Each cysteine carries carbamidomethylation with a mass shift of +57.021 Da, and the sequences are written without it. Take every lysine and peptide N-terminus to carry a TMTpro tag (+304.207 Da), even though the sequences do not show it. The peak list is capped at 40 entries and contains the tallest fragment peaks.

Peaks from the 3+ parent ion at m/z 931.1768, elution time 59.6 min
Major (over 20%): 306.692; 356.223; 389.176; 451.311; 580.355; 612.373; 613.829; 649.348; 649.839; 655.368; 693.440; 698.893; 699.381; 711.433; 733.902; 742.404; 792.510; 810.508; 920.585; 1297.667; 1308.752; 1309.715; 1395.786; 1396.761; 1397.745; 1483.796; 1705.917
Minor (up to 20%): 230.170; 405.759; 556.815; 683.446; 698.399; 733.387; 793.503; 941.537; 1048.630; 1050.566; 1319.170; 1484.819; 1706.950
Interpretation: LGHVVMGNNAVSPYQQVIEK
Chance of being right: 99%
Modified residues: only the fixed ones; Monoisotopic mass: 2790.5348 Da; Matched intensity: 77%; Backbone bonds with an ion: 15 of 19
Labelled peaks: b3^2 at 306.692 | b4^2 at 356.223 | PYQ internal at 389.176 | b5^2 at 405.759 | y1 at 451.311 | b8^2 at 556.815 | y2 at 580.355 | b3 at 612.373 | b9^2 at 613.829 | b10^2 at 649.348 | a4 at 683.446 | y3 at 693.440 | y9^2 at 698.399 | b11^2 at 698.893 | b4 at 711.433 | b12-H2O^2 at 733.387 | b12-NH3^2 at 733.902 | b12^2 at 742.404 | y4 at 792.510 | b5 at 810.508 | y5 at 920.585 | b6 at 941.537 | y6 at 1048.630 | b10 at 1297.667 | y8 at 1308.752 | y9 at 1395.786 | b11 at 1396.761 | b12 at 1483.796

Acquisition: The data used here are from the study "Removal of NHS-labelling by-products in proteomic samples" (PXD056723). Organisms in this study: Homo sapiens and Bos taurus. Conditions of this sample: strain: Expi293; material: cell line tryptic peptides; treatment: Tris quench. Proteolytic enzyme: trypsin. These are HCD spectra acquired on Orbitrap Ascend.